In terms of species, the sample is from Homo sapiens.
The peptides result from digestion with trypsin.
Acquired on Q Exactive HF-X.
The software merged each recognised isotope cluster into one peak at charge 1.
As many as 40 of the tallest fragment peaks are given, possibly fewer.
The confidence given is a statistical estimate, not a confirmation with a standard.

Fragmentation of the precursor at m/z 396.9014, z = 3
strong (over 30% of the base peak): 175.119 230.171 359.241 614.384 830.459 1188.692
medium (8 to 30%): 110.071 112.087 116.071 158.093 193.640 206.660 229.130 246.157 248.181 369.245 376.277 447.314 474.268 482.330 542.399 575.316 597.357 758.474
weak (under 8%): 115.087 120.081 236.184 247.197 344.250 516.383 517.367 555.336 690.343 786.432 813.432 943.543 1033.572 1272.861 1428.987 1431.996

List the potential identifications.
#1 [+229.1629]-RLDTDLAR	99%

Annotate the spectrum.
830.459: b5
614.384: b3
175.119: y1
359.241: y3
230.171: tag ion
1188.692: precursor
246.157: y2
575.316: y5
158.093: y1-NH3
474.268: y4
193.640: b1++
597.357: b3-NH3
112.087: imm. R-NH3
229.130: y2-NH3
482.330: b2-NH3
943.543: b6
813.432: b5-NH3
690.343: y6

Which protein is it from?
Inhibitor of growth protein 4 (ING4, Q9UNL4), residues 99 to 106.

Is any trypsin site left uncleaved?
Yes: after R1 (1 in all).